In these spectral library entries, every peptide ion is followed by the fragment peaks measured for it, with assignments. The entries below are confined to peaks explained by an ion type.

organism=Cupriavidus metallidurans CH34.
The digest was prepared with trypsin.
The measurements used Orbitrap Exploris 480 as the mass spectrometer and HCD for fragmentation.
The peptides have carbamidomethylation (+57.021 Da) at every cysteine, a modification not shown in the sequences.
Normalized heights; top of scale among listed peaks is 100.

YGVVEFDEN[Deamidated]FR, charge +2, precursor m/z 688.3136
mz 322.187 RelativeIntensity 100.0 ann y2 | mz 221.092 RelativeIntensity 39.3 ann b2 | mz 175.119 RelativeIntensity 35.0 ann y1 | mz 957.397 RelativeIntensity 17.2 ann y7 | mz 320.161 RelativeIntensity 16.6 ann b3 | mz 828.353 RelativeIntensity 13.7 ann y6
mz 566.259 RelativeIntensity 11.8 ann y4 | mz 158.093 RelativeIntensity 9.1 ann y1-NH3 | mz 437.215 RelativeIntensity 8.8 ann y3 | mz 193.097 RelativeIntensity 7.6 ann a2
Confidence: confident

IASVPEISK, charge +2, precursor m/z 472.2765
mz 573.323 RelativeIntensity 100.0 ann y5 | mz 157.133 RelativeIntensity 57.1 ann a2 | mz 227.102 RelativeIntensity 40.9 ann internal-PE | mz 185.128 RelativeIntensity 35.0 ann b2 | mz 759.421 RelativeIntensity 25.5 ann y7 | mz 340.187 RelativeIntensity 24.5 ann internal-PEI
mz 830.465 RelativeIntensity 22.6 ann y8 | mz 129.102 RelativeIntensity 21.5 ann y1-H2O | mz 347.229 RelativeIntensity 20.0 ann y3 | mz 254.150 RelativeIntensity 18.6 ann b3-H2O | mz 159.076 RelativeIntensity 15.2 ann internal-AS | mz 147.113 RelativeIntensity 13.6 ann y1
mz 234.145 RelativeIntensity 11.9 ann y2 | mz 141.066 RelativeIntensity 9.9 ann internal-AS-H2O | mz 102.055 RelativeIntensity 9.7 ann imm(E) | mz 427.221 RelativeIntensity 9.3 ann internal-PEIS | mz 272.160 RelativeIntensity 7.7 ann b3 | mz 215.138 RelativeIntensity 6.7 ann internal-EI-CO
mz 812.449 RelativeIntensity 6.5 ann y8-H2O | mz 130.086 RelativeIntensity 5.6 ann y1-NH3 | mz 199.107 RelativeIntensity 5.5 ann internal-PE-CO | mz 201.125 RelativeIntensity 5.5 ann internal-IS | mz 555.318 RelativeIntensity 4.8 ann y5-H2O | mz 243.134 RelativeIntensity 4.7 ann internal-EI
mz 579.308 RelativeIntensity 4.6 ann b6-H2O
Confidence: confident